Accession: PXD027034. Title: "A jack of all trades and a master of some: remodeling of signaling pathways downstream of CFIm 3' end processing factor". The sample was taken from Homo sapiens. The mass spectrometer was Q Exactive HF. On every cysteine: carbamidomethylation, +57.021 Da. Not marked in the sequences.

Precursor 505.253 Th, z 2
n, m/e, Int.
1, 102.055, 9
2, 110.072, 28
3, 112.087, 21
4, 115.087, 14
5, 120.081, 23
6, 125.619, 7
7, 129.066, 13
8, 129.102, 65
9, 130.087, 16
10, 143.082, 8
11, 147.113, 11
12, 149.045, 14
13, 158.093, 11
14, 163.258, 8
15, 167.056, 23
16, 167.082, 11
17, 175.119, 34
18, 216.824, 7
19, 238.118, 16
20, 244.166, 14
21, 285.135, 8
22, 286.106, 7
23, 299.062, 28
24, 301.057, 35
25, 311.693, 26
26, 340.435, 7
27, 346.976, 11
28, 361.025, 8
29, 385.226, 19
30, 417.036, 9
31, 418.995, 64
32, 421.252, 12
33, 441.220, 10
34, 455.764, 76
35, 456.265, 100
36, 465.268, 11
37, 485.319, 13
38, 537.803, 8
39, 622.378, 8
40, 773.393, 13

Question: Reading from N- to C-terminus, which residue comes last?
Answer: Arginine (R)

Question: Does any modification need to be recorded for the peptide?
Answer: Yes. To be listed: phosphorylation on S6.

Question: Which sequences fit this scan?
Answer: AAFHKS(ph)IR (0.99)

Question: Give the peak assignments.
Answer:
H immonium: 110.072
R-NH3 immonium: 112.087
a2: 115.087
F immonium: 120.081
b2: 143.082
y1-NH3: 158.093
y1: 175.119
y5-H3PO4^2+: 311.693
y6-H3PO4^2+: 385.226
precursor-H3PO4^2+: 456.265
y4-H3PO4: 485.319
y5-H3PO4: 622.378

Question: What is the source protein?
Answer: Desmoglein-2 (DSG2, Q14126), residues 358 to 365.

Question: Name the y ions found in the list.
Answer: y1.

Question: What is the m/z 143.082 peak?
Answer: The peak at m/z 143.082 is assigned to b2, which represents the first 2 residues (AA), charge 1+.

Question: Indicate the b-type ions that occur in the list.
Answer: b2.